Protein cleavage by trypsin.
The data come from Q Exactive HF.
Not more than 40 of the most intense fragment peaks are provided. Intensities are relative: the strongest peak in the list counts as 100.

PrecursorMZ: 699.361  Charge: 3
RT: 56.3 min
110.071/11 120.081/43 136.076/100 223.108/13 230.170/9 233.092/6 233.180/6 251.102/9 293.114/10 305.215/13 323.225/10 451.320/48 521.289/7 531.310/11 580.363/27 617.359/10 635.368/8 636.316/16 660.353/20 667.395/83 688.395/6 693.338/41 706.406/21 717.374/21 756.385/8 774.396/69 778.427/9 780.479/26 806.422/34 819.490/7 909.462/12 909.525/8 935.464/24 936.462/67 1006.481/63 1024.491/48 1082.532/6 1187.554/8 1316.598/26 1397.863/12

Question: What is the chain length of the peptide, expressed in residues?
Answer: 13 amino acid residues.

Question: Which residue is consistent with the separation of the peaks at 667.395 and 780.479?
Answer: Between the peaks lies a gap of 113.084, matching leucine or isoleucine (L/I), for which the residue mass is 113.084.

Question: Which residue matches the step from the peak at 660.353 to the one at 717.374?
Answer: The residue matching the gap of 57.021 is glycine (G), residue mass 57.021.

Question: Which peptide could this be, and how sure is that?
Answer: [TMTpro]-PEEGGYSYEISEK[TMTpro], almost certain, 99%

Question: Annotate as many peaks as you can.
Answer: imm Y (136.076), int(YS-CO) (223.108), int(YS-H2O) (233.092), int(YS) (251.102), int(YE) (293.114), intact tag (305.215), y1 (451.320), b2 (531.310), y2 (580.363), b3 (660.353), y3 (667.395), b4 (717.374), b5-H2O (756.385), b5 (774.396), y4 (780.479), y5 (909.525), b7-H2O (1006.481), b7 (1024.491), b8 (1187.554), b9 (1316.598)

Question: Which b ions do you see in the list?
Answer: b2, b3, b4, b5, b7, b8 and b9.

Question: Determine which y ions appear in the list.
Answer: y1, y2, y3, y4 and y5.